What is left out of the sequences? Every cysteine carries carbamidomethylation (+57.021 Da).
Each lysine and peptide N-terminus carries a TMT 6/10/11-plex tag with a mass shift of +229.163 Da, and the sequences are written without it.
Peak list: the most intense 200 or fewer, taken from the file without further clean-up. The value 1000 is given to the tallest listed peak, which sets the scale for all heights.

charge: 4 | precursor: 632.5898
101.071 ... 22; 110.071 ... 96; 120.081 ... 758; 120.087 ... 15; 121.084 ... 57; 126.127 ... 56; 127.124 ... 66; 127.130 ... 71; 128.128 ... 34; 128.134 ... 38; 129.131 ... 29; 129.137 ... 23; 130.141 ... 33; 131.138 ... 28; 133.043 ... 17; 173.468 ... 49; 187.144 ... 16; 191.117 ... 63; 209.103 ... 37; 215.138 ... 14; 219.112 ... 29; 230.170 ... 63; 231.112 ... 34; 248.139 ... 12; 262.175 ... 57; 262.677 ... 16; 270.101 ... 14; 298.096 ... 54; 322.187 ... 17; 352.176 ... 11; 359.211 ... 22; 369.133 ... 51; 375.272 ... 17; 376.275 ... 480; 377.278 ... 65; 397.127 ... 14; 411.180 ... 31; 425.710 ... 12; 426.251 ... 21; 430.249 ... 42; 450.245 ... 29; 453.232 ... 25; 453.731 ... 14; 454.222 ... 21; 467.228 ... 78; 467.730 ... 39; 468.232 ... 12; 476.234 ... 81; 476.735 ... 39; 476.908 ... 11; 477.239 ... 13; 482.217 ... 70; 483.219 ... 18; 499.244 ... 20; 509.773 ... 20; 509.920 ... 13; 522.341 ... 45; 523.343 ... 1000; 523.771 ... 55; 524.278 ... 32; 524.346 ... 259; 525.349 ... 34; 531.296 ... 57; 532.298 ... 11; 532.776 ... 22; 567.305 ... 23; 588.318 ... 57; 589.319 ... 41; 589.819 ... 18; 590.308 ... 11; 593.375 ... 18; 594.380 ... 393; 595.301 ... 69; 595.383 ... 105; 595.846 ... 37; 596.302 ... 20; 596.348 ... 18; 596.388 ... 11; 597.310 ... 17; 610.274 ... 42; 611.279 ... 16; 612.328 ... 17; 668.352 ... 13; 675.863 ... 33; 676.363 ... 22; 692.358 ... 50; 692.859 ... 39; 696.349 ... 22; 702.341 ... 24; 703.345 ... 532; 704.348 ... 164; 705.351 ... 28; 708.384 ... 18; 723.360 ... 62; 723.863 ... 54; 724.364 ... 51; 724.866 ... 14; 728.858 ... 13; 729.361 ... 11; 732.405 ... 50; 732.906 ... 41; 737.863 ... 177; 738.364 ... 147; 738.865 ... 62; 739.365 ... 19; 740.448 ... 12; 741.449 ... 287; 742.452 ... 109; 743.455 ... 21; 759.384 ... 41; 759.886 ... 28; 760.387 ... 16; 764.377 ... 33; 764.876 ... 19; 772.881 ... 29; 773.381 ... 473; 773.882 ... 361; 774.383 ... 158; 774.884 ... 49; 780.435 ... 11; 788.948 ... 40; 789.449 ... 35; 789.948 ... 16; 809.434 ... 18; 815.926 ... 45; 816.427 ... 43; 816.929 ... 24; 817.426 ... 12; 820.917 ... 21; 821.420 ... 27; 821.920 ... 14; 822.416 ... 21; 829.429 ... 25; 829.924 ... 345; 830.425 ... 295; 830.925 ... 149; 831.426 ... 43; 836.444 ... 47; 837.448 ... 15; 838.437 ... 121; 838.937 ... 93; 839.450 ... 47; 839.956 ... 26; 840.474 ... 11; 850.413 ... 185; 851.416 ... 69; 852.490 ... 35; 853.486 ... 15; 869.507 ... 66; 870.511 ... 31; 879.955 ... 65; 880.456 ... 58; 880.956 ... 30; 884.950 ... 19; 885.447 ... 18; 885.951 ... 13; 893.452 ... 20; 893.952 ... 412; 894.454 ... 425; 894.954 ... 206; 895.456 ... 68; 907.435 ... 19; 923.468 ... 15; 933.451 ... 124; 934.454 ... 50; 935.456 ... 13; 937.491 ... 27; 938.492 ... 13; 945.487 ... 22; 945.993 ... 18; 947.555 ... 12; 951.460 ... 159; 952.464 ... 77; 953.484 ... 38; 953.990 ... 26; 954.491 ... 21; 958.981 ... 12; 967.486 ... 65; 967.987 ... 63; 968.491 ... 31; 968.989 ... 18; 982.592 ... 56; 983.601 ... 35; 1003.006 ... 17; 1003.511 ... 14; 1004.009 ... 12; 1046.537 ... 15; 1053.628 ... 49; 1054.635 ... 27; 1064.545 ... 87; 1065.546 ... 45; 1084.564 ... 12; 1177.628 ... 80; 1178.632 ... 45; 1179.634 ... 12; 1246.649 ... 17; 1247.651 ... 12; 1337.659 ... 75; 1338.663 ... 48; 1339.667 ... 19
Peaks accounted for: 376.275 -> y1 +K, 523.343 -> y2 +F, 262.175 -> y2^2, 594.380 -> y3 +A, 741.449 -> y4 +F, 869.507 -> y5 +Q, 982.592 -> y6 +L, 1053.628 -> y7 +A, 595.846 -> y8^2 +H, 675.863 -> y9^2 +C, 732.405 -> y10^2 +L, 788.948 -> y11^2 +L, 359.211 -> b1 +E, 430.249 -> b2 +A, 531.296 -> b3 +T, 588.318 -> b4 +G, 703.345 -> b5 +D, 850.413 -> b6 +F, 951.460 -> b7 +T, 1064.545 -> b8 +L, 1177.628 -> b9 +L, 1337.659 -> b10 +C, 737.863 -> b11^2 +H, 773.381 -> b12^2 +A, 829.924 -> b13^2 +L, 893.952 -> b14^2 +Q, 967.486 -> b15^2 +F, 1003.006 -> b16^2 +A, 780.435 -> y11-NH3^2, 933.451 -> b7-H2O, 1046.537 -> b8-H2O, 728.858 -> b11-H2O^2, 764.377 -> b12-H2O^2, 820.917 -> b13-H2O^2, 884.950 -> b14-H2O^2, 958.981 -> b15-NH3^2, 822.416 -> a6, 923.468 -> a7, 187.144 -> internal-TL-CO, 191.117 -> internal-FA-CO, 209.103 -> internal-HA, 215.138 -> internal-TL, 219.112 -> internal-FA, 270.101 -> internal-CH-CO, 298.096 -> internal-CH, 322.187 -> internal-HAL, 369.133 -> internal-CHA, 411.180 -> internal-LCH, 450.245 -> internal-HALQ, 482.217 -> internal-LCHA, 101.071 -> imm. Q, 110.071 -> imm. H, 120.081 -> imm. F, 133.043 -> imm. C(cam), 230.170 -> intact tag, 126.127 -> tag reporter, 127.124 -> tag reporter, 127.130 -> tag reporter, 128.128 -> tag reporter, 128.134 -> tag reporter, 129.131 -> tag reporter, 129.137 -> tag reporter, 130.141 -> tag reporter, 131.138 -> tag reporter, 121.084 -> imm. F+i, 262.677 -> y2^2+i, 377.278 -> y1+i, 483.219 -> internal-LCHA+i, 524.346 -> y2+i, 525.349 -> y2+2i, 532.298 -> b3+i, 589.319 -> b4+i, 595.383 -> y3+i, 596.348 -> y8^2+i, 676.363 -> y9^2+i, 704.348 -> b5+i, 705.351 -> b5+2i, 729.361 -> b11-H2O^2+i, 732.906 -> y10^2+i, 738.364 -> b11^2+i, 738.865 -> b11^2+2i, 739.365 -> b11^2+3i, 742.452 -> y4+i, 743.455 -> y4+2i, 764.876 -> b12-H2O^2+i, 773.882 -> b12^2+i, 774.383 -> b12^2+2i, 774.884 -> b12^2+3i, 789.449 -> y11^2+i, 789.948 -> y11^2+2i, 821.420 -> b13-H2O^2+i, 821.920 -> b13-H2O^2+2i, 830.425 -> b13^2+i, 830.925 -> b13^2+2i, 831.426 -> b13^2+3i, 851.416 -> b6+i, 870.511 -> y5+i, 885.447 -> b14-H2O^2+i, 885.951 -> b14-H2O^2+2i, 894.454 -> b14^2+i, 894.954 -> b14^2+2i, 895.456 -> b14^2+3i, 934.454 -> b7-H2O+i, 935.456 -> b7-H2O+2i, 952.464 -> b7+i, 967.987 -> b15^2+i, 968.491 -> b15^2+2i, 968.989 -> b15^2+3i, 983.601 -> y6+i, 1003.511 -> b16^2+i, 1004.009 -> b16^2+2i, 1054.635 -> y7+i, 1065.546 -> b8+i, 1178.632 -> b9+i, 1179.634 -> b9+2i, 1338.663 -> b10+i, 1339.667 -> b10+2i
Sequence: EATGDFTLLCHALQFAFK - 99%
Modified residues: only the fixed ones
Chemical formula: C111[13C]8H181N25[15N]2O31S
Calculated monoisotopic mass: 2526.3347 Da
Mass error: -1.8 ppm
Share of listed intensity explained: 82%
Bonds covered: 17 of 17
Species: Chaetomium thermophilum
Precursor neutral mass: 2526.330 Da
Stretches of unproven order: none

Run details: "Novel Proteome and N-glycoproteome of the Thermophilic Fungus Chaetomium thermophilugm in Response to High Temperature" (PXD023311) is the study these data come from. Sample: Thermochaetoides thermophila. Sample conditions: strain: CGMCC 3.17990; material: mycelium; medium: CCM medium; time: 3 days growth; temperature: 30, 50 and 55 °C mixed in one TMT set; fraction: 3. Proteolysis: trypsin. The fragmentation method was HCD, and the measurements were made on Q Exactive Plus.